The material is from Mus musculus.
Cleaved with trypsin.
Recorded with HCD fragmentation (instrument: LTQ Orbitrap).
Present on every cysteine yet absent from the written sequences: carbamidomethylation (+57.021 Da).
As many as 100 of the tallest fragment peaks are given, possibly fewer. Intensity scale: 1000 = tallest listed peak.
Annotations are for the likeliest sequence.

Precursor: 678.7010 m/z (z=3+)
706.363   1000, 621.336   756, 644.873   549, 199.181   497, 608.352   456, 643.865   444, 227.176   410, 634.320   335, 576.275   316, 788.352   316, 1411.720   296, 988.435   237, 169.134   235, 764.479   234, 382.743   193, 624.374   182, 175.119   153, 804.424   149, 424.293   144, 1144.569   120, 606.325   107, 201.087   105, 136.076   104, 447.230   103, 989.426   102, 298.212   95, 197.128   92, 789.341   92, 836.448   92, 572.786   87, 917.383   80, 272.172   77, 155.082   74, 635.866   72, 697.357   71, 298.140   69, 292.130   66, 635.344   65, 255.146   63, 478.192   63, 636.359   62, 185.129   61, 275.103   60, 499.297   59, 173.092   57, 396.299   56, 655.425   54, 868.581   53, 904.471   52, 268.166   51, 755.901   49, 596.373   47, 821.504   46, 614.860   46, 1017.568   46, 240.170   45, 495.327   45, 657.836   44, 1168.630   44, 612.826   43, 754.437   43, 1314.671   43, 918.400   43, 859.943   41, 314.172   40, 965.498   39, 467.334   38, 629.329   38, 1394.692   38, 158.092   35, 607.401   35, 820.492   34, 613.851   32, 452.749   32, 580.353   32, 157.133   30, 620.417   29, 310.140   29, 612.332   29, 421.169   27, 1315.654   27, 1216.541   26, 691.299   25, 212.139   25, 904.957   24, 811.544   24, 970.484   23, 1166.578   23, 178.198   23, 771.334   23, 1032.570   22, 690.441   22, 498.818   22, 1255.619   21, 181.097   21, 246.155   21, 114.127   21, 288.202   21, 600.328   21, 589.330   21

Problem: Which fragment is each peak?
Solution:
y1 175.119
y2 246.155
y4 447.230
y5 576.275
y6 691.299
y7 788.352
y8 917.383
y9 988.435
y10 1144.569
y10++ 572.786
y11++ 629.329
y12 1314.671
y12++ 657.836
y13 1411.720
y13++ 706.363
y14++ 755.901
y15++ 804.424
y17++ 904.471
b2 227.176
b3 298.212
y1-NH3 158.092
y7-NH3 771.334
y13-NH3 1394.692
y13-H2O++ 697.357
y16-H2O++ 859.943
b12-H2O++ 614.860
a2 199.181
int(PG) 155.082
int(LA-CO) 157.133
int(PV-CO) 169.134
int(AE-CO) 173.092
int(LA) 185.129
int(PV) 197.128
int(AE) 201.087
int(PGI) 268.166
int(AEP) 298.140
int(LAE) 314.172
int(PGIK[Dimethyl]) 424.293
int(PGIK[Dimethyl]A) 495.327
int(PVPGIK[Dimethyl]) 620.417
int(PGIK[Dimethyl]AE) 624.374

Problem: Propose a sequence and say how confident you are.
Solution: LLAEPVPGIK[Dimethyl]AEPDESNAR (strong, 90%)

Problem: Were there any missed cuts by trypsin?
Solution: None present.

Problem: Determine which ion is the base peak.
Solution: Peak m/z 706.363 -> y13++: the last 13 residues (PGIKAEPDESNAR), charge 2+.

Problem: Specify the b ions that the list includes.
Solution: b2 and b3.